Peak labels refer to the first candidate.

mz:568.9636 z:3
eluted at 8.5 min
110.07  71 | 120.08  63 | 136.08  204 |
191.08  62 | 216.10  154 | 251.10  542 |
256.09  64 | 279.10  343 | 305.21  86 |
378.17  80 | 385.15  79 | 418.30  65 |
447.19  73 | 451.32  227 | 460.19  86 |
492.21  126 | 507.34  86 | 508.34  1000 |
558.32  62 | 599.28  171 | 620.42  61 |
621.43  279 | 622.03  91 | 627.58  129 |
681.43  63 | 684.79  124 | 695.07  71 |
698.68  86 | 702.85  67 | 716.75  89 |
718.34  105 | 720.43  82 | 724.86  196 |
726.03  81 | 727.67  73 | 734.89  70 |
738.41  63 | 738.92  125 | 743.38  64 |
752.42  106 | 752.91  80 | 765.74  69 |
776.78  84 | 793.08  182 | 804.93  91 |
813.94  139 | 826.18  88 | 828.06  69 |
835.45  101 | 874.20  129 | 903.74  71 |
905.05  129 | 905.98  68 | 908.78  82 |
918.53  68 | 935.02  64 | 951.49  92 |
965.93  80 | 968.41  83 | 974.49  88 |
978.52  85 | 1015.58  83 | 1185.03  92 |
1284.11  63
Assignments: 120.08 immonium F, 136.08 immonium Y, 216.10 internal GSA, 251.10 a2, 279.10 b2, 305.21 whole tag, 378.17 b3, 447.19 b4-H2O, 451.32 y1, 492.21 internal SQFE, 508.34 y2, 621.43 y3
Top candidate: DYVSQFEGSALGK[TMTpro]
Probability correct: 80%
Precursor neutral mass: 1703.869 Da

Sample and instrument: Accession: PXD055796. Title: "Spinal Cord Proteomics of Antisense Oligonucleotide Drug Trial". The sample under study is from Homo sapiens. Recorded for this sample: run type: fraction series; material: spinal cord tissue; extract: high-pH reversed-phase peptide fraction; fraction: 57. Enzymatic digestion was performed using trypsin. The instrument was Orbitrap Astral, and the fragmentation method was HCD.